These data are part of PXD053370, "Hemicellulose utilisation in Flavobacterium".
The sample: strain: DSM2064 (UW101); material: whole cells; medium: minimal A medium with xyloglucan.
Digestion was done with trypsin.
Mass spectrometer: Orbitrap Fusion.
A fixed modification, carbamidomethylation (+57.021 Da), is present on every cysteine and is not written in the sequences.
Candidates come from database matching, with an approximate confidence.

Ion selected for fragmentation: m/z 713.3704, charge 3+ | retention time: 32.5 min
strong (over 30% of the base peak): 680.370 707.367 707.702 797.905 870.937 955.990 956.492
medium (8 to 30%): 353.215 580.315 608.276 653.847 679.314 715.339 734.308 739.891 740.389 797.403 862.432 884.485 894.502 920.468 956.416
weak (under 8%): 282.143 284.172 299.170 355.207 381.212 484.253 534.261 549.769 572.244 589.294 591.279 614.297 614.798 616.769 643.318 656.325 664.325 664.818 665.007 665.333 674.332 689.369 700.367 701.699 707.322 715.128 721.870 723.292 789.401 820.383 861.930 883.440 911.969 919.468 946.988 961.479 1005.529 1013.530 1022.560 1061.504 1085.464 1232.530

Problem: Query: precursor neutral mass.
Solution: With 1.00728 as the proton mass, (m/z − 1.00728) × 3 = 2137.089 Da.

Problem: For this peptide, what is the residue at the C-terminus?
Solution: K, that is, lysine.

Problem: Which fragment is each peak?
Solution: y2+ +HK 284.172, y3+ +A 355.207, y4+ +E 484.253, y6+ +PV 680.370, y8+ +TI 894.502, y9+ +Q 1022.560, y10++ +H 580.315, y11++ +F 653.847, y12++ +A 689.369, y13++ +T 739.891, y14++ +D 797.403, y15++ +F 870.937, y16++ +V 920.468, y17++ +A 955.990, y18++ +V 1005.529, b3+ +QVA 299.170, y15-H2O++ 861.930, y15-NH3++ 862.432, y17-H2O++ 946.988, b3-NH3+ 282.143, b4-NH3+ 381.212, b9-H2O+ 961.479, b10-H2O++ 549.769, b11-NH3++ 614.297, b12-H2O++ 664.325, b12-NH3++ 664.818, b16-H2O++ 883.440, prec-H2O+++ 707.367, prec-NH3+++ 707.702, b11-NH3++ 13C 614.798, y13++ 13C 740.389, y14++ 13C 797.905, y17++ 13C 956.492

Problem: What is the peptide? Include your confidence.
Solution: QVAVFDTAFHQTIPVEAHK
Certainty: 0.99
Lower-ranked matches: none